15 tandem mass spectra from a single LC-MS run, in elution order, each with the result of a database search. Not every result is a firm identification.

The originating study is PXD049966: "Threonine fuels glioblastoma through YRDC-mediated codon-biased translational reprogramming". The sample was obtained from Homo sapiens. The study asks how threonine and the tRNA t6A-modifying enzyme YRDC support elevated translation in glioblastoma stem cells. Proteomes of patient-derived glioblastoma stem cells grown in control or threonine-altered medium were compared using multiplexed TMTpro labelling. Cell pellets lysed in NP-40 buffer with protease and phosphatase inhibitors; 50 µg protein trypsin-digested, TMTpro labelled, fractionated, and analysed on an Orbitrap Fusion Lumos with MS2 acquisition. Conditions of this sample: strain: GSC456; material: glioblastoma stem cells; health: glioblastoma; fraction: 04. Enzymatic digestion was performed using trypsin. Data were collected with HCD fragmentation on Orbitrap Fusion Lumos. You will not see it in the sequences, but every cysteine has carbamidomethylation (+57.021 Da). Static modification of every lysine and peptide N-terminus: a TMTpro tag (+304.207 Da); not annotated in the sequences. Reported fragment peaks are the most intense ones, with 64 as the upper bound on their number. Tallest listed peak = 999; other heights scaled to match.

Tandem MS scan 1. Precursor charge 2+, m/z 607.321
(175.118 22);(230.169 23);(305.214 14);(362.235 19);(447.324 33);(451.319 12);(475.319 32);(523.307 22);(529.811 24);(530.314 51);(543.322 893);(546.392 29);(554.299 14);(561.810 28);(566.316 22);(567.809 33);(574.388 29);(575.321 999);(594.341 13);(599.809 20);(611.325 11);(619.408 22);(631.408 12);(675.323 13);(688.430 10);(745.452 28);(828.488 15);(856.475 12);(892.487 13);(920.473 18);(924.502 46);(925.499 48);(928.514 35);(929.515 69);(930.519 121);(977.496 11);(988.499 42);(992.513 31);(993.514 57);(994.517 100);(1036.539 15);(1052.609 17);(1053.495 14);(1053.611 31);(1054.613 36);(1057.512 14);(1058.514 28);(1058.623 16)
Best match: GIVGGGM(+15.99)M(+15.99)R (confidence 90%)
Modifications: oxidation on M7 and oxidation on M8
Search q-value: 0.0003
Taxon: Homo sapiens
Assigned peaks: 175.118 y1 +R; 362.235 b1 +G; 475.319 b2 +I; 574.388 b3 +V; 631.408 b4 +G; 688.430 b5 +G; 745.452 b6 +G; 892.487 b7 +M(+15.99); 675.323 y7-CH4SO; 828.488 b7-CH4SO; 447.324 a2; 546.392 a3; 575.321 prec-CH4SO++; 305.214 whole tag

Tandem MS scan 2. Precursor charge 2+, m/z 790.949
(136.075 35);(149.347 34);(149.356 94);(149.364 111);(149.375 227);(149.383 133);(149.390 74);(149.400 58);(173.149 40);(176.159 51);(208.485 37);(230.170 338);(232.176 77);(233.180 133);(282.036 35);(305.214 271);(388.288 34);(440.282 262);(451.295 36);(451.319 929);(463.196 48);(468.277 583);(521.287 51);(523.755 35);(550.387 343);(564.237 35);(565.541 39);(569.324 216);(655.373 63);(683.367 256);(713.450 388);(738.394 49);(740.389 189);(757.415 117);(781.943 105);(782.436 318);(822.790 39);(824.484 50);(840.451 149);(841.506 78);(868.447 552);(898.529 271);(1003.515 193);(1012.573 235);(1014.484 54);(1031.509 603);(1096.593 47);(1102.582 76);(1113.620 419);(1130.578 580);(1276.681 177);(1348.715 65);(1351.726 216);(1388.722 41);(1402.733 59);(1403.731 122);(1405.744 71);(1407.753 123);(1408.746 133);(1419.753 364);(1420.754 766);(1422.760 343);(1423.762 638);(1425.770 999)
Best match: YTNGQYVK (confidence 99%)
Modifications: only the fixed ones
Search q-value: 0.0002
Taxon: Homo sapiens
Assigned peaks: 451.319 y1 +K; 550.387 y2 +V; 713.450 y3 +Y; 841.506 y4 +Q; 898.529 y5 +G; 1012.573 y6 +N; 1113.620 y7 +T; 468.277 b1 +Y; 569.324 b2 +T; 683.367 b3 +N; 740.389 b4 +G; 868.447 b5 +Q; 1031.509 b6 +Y; 1130.578 b7 +V; 824.484 y4-NH3; 1096.593 y7-NH3; 1014.484 b6-NH3; 440.282 a1; 655.373 a3; 840.451 a5; 1003.515 a6; 1102.582 a7; 781.943 prec-H2O++; 782.436 prec-NH3++; 463.196 int(NGQY); 136.075 imm. Y; 305.214 whole tag

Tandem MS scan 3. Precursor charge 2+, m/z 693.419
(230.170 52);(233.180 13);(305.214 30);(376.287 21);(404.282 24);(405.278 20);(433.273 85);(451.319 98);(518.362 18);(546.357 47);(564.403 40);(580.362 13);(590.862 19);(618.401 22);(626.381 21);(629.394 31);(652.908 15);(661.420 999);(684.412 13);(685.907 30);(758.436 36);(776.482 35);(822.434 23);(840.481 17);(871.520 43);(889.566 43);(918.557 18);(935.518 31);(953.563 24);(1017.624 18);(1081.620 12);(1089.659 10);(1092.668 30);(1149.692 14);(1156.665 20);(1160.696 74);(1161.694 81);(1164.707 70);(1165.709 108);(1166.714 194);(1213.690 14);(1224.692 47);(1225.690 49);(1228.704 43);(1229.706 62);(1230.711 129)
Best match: VM(+15.99)AAIEK (confidence 65%); or anything else (confidence 35%)
Assigned peaks: 451.319 y1 +K; 580.362 y2 +E; 404.282 b1 +V; 935.518 b6; 918.557 y6-CH4SO; 629.394 b4-CH4SO; 871.520 b6-CH4SO; 376.287 a1; 661.420 prec-CH4SO++; 684.412 prec-H2O++; 305.214 whole tag

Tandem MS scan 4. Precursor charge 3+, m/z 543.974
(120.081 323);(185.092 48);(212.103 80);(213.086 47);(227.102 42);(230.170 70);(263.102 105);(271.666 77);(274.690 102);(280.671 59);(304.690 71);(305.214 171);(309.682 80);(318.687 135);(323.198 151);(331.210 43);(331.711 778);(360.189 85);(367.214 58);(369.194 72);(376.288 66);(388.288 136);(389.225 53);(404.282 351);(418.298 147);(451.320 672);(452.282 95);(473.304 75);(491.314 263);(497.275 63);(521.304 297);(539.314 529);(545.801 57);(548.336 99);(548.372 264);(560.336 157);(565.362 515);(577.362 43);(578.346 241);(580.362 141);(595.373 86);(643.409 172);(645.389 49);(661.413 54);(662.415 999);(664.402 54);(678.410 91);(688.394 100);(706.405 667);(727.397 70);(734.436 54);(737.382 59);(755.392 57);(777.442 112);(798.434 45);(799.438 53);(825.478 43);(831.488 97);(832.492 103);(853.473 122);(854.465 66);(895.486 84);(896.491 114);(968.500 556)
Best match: VSSQFDPNK (confidence 99%)
Modifications: only the fixed ones
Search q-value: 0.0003
Taxon: Homo sapiens
Assigned peaks: 451.320 y1 +K; 565.362 y2 +N; 662.415 y3 +P; 331.711 y3++; 777.442 y4 +D; 389.225 y4++; 404.282 b1 +V; 491.314 b2 +S; 578.346 b3 +S; 706.405 b4 +Q; 853.473 b5 +F; 968.500 b6 +D; 548.336 y2-NH3; 645.389 y3-NH3; 323.198 y3-NH3++; 473.304 b2-H2O; 560.336 b3-H2O; 688.394 b4-H2O; 376.288 a1; 678.410 a4; 825.478 a5; 185.092 int(DP-CO); 212.103 int(PN); 213.086 int(DP); 263.102 int(FD); 120.081 imm. F; 305.214 whole tag

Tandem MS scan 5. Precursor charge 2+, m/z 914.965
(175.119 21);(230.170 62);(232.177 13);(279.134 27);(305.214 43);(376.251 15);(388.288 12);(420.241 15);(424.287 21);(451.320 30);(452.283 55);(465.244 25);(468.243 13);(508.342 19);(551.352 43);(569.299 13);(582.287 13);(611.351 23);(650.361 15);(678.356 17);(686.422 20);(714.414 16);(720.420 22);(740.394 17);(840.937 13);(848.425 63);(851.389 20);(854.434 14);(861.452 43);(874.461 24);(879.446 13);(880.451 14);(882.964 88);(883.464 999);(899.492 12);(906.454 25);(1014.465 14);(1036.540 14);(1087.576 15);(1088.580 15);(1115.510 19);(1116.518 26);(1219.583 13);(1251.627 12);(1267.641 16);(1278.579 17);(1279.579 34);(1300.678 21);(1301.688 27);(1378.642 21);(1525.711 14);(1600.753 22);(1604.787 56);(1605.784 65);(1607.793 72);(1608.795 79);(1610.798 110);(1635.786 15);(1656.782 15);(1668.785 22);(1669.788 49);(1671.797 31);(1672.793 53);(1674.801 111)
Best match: FVYTCNECK (confidence 90%)
Modifications: only the fixed ones
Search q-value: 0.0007
Assigned peaks: 451.320 y1 +K; 611.351 y2 +C; 740.394 y3 +E; 854.434 y4 +N; 1014.465 y5 +C; 1115.510 y6 +T; 1278.579 y7 +Y; 452.283 b1 +F; 551.352 b2 +V; 714.414 b3 +Y; 424.287 a1; 686.422 a3; 906.454 prec-NH3++; 305.214 whole tag; 1116.518 y6 isotope

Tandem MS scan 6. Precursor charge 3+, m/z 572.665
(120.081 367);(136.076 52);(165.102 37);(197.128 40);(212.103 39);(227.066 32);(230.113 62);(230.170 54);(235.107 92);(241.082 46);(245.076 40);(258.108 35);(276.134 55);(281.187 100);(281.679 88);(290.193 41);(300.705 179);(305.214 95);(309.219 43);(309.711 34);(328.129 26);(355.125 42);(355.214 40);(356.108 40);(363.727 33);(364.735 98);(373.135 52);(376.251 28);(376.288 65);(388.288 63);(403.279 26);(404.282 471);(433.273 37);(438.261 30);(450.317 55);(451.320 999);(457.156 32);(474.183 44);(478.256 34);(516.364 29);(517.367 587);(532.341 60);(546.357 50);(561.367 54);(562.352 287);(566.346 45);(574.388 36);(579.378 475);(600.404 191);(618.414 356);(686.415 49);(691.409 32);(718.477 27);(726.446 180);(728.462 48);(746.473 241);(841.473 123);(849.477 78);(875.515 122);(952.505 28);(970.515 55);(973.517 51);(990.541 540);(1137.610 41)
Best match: VLTQEDFQK (confidence 99%)
Modifications: only the fixed ones
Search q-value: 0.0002
Taxon: Homo sapiens
Assigned peaks: 451.320 y1 +K; 579.378 y2 +Q; 290.193 y2++; 726.446 y3 +F; 363.727 y3++; 841.473 y4 +D; 970.515 y5 +E; 404.282 b1 +V; 517.367 b2 +L; 618.414 b3 +T; 746.473 b4 +Q; 875.515 b5 +E; 990.541 b6 +D; 1137.610 b7 +F; 561.367 y2-H2O; 562.352 y2-NH3; 281.679 y2-NH3++; 355.214 y3-NH3++; 952.505 y5-H2O; 600.404 b3-H2O; 728.462 b4-H2O; 973.517 b6-NH3; 376.288 a1; 718.477 a4; 212.103 int(TQ-H2O); 227.066 int(ED-H2O); 230.113 int(TQ); 245.076 int(ED); 258.108 int(QE); 276.134 int(FQ); 355.125 int(QED-H2O); 373.135 int(QED); 474.183 int(TQED); 120.081 imm. F; 305.214 whole tag

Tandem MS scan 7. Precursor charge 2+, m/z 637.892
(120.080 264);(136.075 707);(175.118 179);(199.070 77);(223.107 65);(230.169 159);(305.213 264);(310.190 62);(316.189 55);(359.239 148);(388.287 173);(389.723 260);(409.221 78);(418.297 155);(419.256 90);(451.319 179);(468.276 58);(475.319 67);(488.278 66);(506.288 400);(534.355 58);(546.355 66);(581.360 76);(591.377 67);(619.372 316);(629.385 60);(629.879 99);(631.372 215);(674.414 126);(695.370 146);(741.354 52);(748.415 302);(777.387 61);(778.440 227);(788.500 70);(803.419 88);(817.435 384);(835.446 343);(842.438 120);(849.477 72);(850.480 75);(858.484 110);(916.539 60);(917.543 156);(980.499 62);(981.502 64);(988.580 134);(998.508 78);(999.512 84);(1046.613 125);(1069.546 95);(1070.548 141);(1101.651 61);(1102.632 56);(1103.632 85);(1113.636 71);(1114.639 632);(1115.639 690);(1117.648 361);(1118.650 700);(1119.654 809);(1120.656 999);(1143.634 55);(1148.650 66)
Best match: LQQLEALR (confidence 90%)
Modifications: only the fixed ones
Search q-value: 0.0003
Taxon: Homo sapiens
Assigned peaks: 175.118 y1 +R; 359.239 y3 +AL; 488.278 y4 +E; 418.297 b1 +L; 546.355 b2 +Q; 674.414 b3 +Q; 916.539 b5 +LE; 305.213 whole tag

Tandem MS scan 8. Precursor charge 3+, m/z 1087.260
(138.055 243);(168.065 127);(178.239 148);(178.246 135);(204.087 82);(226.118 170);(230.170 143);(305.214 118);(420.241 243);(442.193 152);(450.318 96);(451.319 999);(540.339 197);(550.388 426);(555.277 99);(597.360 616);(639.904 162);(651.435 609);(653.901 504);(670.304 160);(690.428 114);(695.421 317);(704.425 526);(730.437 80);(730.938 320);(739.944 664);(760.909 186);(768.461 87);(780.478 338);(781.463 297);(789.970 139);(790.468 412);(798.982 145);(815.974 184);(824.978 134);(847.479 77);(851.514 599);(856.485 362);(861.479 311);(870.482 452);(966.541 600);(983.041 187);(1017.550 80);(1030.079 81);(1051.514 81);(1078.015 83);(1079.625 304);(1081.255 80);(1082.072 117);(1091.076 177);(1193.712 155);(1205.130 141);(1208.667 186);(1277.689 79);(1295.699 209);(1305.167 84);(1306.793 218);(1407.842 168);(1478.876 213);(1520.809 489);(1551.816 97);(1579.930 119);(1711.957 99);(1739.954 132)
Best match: DKGGINLTATCPQSELDAETVK (confidence 99%)
Modifications: only the fixed ones
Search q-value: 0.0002
Taxon: Homo sapiens
Assigned peaks: 451.319 y1 +K; 550.388 y2 +V; 651.435 y3 +T; 780.478 y4 +E; 851.514 y5 +A; 966.541 y6 +D; 1079.625 y7 +L; 1208.667 y8 +E; 1295.699 y9 +S; 1520.809 y11 +PQ; 760.909 y11++; 420.241 b1 +D; 540.339 b5++; 1193.712 b6 +N; 597.360 b6++; 1306.793 b7 +L; 653.901 b7++; 1407.842 b8 +T; 704.425 b8++; 1478.876 b9 +A; 739.944 b9++; 1579.930 b10 +T; 790.468 b10++; 1739.954 b11 +C; 870.482 b11++; 983.041 b13++ +PQ; 1091.076 b15++ +SE; 1205.130 b17++ +LD; 1305.167 b19++ +AE; 1277.689 y9-H2O; 695.421 b8-H2O++; 730.938 b9-H2O++; 781.463 b10-H2O++; 861.479 b11-H2O++; 1017.550 b14-H2O++; 1082.072 b15-H2O++; 1711.957 a11; 1081.255 prec-H2O+++; 226.118 int(PQ); 442.193 int(PQSE); 555.277 int(PQSEL); 670.304 int(PQSELD); 305.214 whole tag

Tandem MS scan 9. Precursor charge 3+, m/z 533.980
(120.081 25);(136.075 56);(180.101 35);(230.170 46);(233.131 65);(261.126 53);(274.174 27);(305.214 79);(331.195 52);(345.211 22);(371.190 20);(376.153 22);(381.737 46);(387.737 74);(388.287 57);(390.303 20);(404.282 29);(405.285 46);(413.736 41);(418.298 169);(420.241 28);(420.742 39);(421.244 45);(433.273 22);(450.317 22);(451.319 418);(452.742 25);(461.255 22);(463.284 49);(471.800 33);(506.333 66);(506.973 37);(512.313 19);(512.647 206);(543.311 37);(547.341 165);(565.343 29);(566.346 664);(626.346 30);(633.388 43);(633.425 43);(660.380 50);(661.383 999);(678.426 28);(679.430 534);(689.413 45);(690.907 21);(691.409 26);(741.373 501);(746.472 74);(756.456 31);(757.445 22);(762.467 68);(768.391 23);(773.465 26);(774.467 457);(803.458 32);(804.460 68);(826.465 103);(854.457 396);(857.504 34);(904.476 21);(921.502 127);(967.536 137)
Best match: LENLM(+15.99)LDK (confidence 99%)
Modifications: oxidation on M5
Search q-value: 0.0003
Assigned peaks: 451.319 y1 +K; 566.346 y2 +D; 679.430 y3 +L; 826.465 y4 +M(+15.99); 413.736 y4++; 418.298 b1 +L; 547.341 b2 +E; 661.383 b3 +N; 774.467 b4 +L; 921.502 b5 +M(+15.99); 762.467 y4-CH4SO; 381.737 y4-CH4SO++; 756.456 b4-H2O; 757.445 b4-NH3; 857.504 b5-CH4SO; 904.476 b5-NH3; 390.303 a1; 633.388 a3; 746.472 a4; 512.647 prec-CH4SO+++; 233.131 int(LM(+15.99)-CO); 261.126 int(LM(+15.99)); 376.153 int(M(+15.99)LD); 305.214 whole tag

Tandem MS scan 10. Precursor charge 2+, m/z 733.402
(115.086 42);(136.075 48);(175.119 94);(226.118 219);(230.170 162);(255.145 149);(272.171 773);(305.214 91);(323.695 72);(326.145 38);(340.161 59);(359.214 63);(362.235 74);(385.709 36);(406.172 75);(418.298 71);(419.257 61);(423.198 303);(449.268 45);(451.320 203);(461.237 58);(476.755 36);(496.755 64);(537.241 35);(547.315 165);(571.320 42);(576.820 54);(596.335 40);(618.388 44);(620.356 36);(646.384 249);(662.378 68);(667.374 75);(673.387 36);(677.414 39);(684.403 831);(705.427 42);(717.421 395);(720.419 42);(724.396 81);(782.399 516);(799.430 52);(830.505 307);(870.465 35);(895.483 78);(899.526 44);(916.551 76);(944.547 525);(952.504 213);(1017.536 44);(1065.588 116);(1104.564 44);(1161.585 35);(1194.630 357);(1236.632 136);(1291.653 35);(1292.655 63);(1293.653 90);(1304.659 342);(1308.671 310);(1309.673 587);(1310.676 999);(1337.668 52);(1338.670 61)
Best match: GSFADLGLEPR (confidence 99%)
Modifications: only the fixed ones
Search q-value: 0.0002
Taxon: Homo sapiens
Assigned peaks: 175.119 y1 +R; 272.171 y2 +P; 571.320 y5 +GLE; 684.403 y6 +L; 799.430 y7 +D; 870.465 y8 +A; 1017.536 y9 +F; 1104.564 y10 +S; 362.235 b1 +G; 449.268 b2 +S; 596.335 b3 +F; 667.374 b4 +A; 782.399 b5 +D; 895.483 b6 +L; 952.504 b7 +G; 1065.588 b8 +L; 1194.630 b9 +E; 255.145 y2-NH3; 724.396 prec-H2O++; 305.214 whole tag

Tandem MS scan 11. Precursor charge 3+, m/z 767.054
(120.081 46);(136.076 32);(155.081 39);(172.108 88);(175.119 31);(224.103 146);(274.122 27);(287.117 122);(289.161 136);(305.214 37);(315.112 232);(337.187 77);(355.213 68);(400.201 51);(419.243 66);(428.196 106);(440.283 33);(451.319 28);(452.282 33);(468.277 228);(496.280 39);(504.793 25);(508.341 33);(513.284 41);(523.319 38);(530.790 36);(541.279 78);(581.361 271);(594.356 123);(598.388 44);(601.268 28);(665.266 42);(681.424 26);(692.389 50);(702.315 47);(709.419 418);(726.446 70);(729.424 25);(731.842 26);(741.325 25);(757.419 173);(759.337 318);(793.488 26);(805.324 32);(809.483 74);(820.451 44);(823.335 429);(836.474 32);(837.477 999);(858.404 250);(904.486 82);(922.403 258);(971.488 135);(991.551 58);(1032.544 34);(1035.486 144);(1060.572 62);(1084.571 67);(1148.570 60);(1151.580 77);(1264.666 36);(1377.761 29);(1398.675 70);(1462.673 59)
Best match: YLQQPGCLLVGTNM(+15.99)DNR (confidence 99%)
Modifications: oxidation on M14
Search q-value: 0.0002
Taxon: Homo sapiens
Assigned peaks: 175.119 y1 +R; 289.161 y2 +N; 665.266 y5 +NM(+15.99)D; 823.335 y7 +GT; 922.403 y8 +V; 1035.486 y9 +L; 1148.570 y10 +L; 1462.673 y13 +PGC; 731.842 y13++; 468.277 b1 +Y; 581.361 b2 +L; 709.419 b3 +Q; 837.477 b4 +Q; 991.551 b6 +PG; 1151.580 b7 +C; 1264.666 b8 +L; 1377.761 b9 +L; 601.268 y5-CH4SO; 702.315 y6-CH4SO; 759.337 y7-CH4SO; 805.324 y7-H2O; 858.404 y8-CH4SO; 971.488 y9-CH4SO; 1084.571 y10-CH4SO; 1398.675 y13-CH4SO; 692.389 b3-NH3; 820.451 b4-NH3; 440.283 a1; 681.424 a3; 809.483 a4; 155.081 int(PG); 274.122 int(CL); 315.112 int(PGC); 428.196 int(PGCL); 541.279 int(PGCLL); 136.076 imm. Y; 305.214 whole tag

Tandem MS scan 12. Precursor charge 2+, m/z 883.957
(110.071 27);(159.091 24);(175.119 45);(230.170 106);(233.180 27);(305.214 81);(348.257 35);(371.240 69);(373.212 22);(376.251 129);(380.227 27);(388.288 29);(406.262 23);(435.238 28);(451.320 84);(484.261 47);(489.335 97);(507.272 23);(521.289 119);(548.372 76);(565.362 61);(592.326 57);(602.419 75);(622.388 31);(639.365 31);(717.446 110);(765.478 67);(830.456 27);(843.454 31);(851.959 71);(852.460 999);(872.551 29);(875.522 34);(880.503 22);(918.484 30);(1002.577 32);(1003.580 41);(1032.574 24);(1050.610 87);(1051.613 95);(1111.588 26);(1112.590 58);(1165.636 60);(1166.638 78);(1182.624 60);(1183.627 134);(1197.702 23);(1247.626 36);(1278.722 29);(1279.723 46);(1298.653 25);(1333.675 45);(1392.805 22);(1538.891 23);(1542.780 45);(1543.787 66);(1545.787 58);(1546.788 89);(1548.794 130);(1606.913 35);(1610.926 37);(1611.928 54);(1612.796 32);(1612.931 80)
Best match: TDAPASALWDIM(+15.99)R (confidence 90%)
Modifications: oxidation on M12
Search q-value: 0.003
Taxon: Homo sapiens
Assigned peaks: 175.119 y1 +R; 435.238 y3 +IM(+15.99); 406.262 b1 +T; 521.289 b2 +D; 592.326 b3 +A; 918.484 b7; 371.240 y3-CH4SO; 1111.588 y10-CH4SO; 1182.624 y11-CH4SO; 851.959 prec-CH4SO++; 159.091 imm. W; 305.214 whole tag

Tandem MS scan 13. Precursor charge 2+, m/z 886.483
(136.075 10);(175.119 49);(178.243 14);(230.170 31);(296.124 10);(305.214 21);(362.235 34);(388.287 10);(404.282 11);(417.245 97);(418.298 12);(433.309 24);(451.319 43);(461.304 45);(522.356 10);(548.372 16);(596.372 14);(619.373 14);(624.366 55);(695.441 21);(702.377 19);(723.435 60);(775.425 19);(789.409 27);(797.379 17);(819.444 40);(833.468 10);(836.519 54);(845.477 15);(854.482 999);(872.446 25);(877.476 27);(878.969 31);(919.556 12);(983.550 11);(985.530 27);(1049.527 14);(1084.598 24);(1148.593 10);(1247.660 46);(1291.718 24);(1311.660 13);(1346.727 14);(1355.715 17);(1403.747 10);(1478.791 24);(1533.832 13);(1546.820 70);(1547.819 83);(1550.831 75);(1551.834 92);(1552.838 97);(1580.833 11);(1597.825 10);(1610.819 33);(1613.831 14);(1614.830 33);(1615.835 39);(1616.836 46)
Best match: GVYVLM(+15.99)SGLDLER (confidence 99%)
Modifications: oxidation on M6
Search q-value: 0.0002
Taxon: Homo sapiens
Assigned peaks: 175.119 y1 +R; 417.245 y3 +LE; 702.377 y6 +GLD; 789.409 y7 +S; 1049.527 y9 +LM(+15.99); 1148.593 y10 +V; 1311.660 y11 +Y; 362.235 b1 +G; 461.304 b2 +V; 624.366 b3 +Y; 723.435 b4 +V; 836.519 b5 +L; 983.550 b6 +M(+15.99); 1355.715 b10; 872.446 y8-CH4SO; 985.530 y9-CH4SO; 1084.598 y10-CH4SO; 1247.660 y11-CH4SO; 1346.727 y12-CH4SO; 919.556 b6-CH4SO; 1291.718 b10-CH4SO; 433.309 a2; 596.372 a3; 695.441 a4; 854.482 prec-CH4SO++; 877.476 prec-H2O++; 136.075 imm. Y; 305.214 whole tag

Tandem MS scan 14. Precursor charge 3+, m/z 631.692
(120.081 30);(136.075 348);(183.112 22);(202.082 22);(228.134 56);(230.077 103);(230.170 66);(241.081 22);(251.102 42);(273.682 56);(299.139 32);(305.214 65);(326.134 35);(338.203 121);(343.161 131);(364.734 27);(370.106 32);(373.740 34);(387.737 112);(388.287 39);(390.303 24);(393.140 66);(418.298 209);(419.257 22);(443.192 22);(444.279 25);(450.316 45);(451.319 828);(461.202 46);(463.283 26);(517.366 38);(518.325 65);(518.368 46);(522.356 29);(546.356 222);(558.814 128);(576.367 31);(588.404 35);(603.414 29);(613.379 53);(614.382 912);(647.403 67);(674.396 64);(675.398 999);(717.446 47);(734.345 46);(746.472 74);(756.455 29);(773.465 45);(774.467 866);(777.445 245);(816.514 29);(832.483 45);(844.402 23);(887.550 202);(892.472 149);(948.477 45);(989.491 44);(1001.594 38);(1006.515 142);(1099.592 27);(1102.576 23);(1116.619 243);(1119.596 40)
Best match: LQEVLNDYYK (confidence 99%)
Modifications: only the fixed ones
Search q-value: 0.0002
Taxon: Homo sapiens
Assigned peaks: 451.319 y1 +K; 614.382 y2 +Y; 777.445 y3 +Y; 892.472 y4 +D; 1006.515 y5 +N; 1119.596 y6 +L; 418.298 b1 +L; 546.356 b2 +Q; 675.398 b3 +E; 774.467 b4 +V; 887.550 b5 +L; 1001.594 b6 +N; 1116.619 b7 +D; 989.491 y5-NH3; 1102.576 y6-NH3; 756.455 b4-H2O; 1099.592 b7-NH3; 390.303 a1; 647.403 a3; 746.472 a4; 202.082 int(ND-CO); 228.134 int(LN); 230.077 int(ND); 343.161 int(LND); 393.140 int(NDY); 136.075 imm. Y; 305.214 whole tag

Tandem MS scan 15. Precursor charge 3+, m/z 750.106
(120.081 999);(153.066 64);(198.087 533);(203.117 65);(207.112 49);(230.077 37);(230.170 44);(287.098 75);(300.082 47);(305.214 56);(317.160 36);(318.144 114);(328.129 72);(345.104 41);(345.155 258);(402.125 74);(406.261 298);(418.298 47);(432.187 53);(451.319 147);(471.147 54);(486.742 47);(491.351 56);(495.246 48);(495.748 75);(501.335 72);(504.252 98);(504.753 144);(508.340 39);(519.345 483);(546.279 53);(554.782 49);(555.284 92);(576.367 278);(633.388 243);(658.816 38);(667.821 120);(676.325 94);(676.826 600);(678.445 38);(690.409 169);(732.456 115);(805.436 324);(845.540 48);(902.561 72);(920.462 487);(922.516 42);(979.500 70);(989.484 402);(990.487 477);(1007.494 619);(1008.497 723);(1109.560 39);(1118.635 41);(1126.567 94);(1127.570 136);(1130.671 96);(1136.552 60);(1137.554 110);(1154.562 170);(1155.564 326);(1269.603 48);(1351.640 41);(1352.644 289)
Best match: LGASVIGIDPVDENIK (confidence 90%)
Modifications: only the fixed ones
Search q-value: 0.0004
Taxon: Homo sapiens
Assigned peaks: 451.319 y1 +K; 678.445 y3 +NI; 922.516 y5 +DE; 1118.635 y7 +PV; 418.298 b1 +L; 633.388 b4 +GAS; 732.456 b5 +V; 845.540 b6 +I; 902.561 b7 +G; 1130.671 b9 +ID; 305.214 whole tag